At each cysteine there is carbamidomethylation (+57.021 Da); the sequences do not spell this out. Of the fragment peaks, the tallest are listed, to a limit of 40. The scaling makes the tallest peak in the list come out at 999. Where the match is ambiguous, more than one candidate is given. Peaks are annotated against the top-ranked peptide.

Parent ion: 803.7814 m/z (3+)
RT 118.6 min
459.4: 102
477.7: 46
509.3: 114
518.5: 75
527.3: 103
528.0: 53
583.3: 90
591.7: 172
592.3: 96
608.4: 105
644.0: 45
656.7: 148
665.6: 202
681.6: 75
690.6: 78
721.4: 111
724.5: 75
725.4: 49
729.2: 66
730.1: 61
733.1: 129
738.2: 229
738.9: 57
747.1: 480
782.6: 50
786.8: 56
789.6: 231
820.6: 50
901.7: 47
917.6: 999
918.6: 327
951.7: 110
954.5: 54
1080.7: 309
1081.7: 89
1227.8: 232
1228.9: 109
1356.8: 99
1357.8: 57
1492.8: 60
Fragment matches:
509.3 y5
608.4 y6 +V
721.4 y7 +L
820.6 y8 +V
917.6 y9 +P
459.4 y9++
1080.7 y10 +Y
1227.8 y11 +F
1356.8 y12 +E
954.5 b9
477.7 b9++
527.3 b10++ +V
591.7 b11++ +E
665.6 b12++ +F
1492.8 b13 +Y
747.1 b13++
901.7 b16++ +PVL
738.2 b13-H2O++
583.3 b11-H2O++ or b11-NH3++
918.6 y9 isotope
1081.7 y10 isotope
1228.9 y11 isotope
1357.8 y12 isotope
Candidate: [+43.0058]-AGIRKGTLNVEFYPVLVGSAFK, probability 35%

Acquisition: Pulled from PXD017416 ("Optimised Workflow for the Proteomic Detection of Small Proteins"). Sample: Bacillus subtilis subsp. subtilis str. 168. Conditions of this sample: strain: 168 trp+; material: cells; extract: Lys-C digest; method: LTQ Orbitrap Elite, CID. Spectra were acquired by CID fragmentation. Fragment m/z values are accurate only to about 0.5.